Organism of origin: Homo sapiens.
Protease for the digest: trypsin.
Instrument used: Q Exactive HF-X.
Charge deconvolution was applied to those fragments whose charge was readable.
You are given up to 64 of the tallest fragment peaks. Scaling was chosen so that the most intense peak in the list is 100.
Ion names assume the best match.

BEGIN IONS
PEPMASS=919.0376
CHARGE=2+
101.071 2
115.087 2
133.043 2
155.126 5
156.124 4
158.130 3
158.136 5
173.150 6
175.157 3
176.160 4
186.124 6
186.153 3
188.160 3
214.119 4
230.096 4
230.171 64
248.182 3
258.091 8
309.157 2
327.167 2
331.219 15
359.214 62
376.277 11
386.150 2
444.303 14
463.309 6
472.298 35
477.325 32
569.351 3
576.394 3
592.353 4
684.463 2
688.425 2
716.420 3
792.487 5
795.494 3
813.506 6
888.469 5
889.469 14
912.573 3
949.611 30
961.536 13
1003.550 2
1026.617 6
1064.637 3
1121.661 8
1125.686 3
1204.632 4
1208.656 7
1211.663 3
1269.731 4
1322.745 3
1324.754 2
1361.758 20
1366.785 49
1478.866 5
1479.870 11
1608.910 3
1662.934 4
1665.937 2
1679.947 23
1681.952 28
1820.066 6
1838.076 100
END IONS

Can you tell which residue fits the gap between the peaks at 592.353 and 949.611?
The spacing comes out at 357.258. That corresponds to lysine (K) with a TMT 6/10/11-plex tag, residue mass 357.258.

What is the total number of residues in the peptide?
The peptide has 10 residues.

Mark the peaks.
intact tag at 230.171, a1 at 331.219, b1 at 359.214, y1 at 376.277, a2 at 444.303, b2 at 472.298, y2 at 477.325, b3 at 569.351, y3 at 592.353, a4 at 688.425, b4 at 716.420, b6 at 888.469, internal PFGDK[TMT6plex]D at 889.469, y4 at 949.611, y5 at 1064.637, y6 at 1121.661, y9 at 1478.866

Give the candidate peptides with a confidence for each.
[TMT6plex]-ELPFGDK[TMT6plex]DTK[TMT6plex]
Confidence in the match: very strong

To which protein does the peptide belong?
Cold shock domain-containing protein E1 (CSDE1, O75534), residues 296 to 305.

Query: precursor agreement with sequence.
The expected m/z is 919.0374, making the error +0.3 ppm.

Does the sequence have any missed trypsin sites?
The peptide has 1, after K7.

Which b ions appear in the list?
b1, b2, b3, b4 and b6.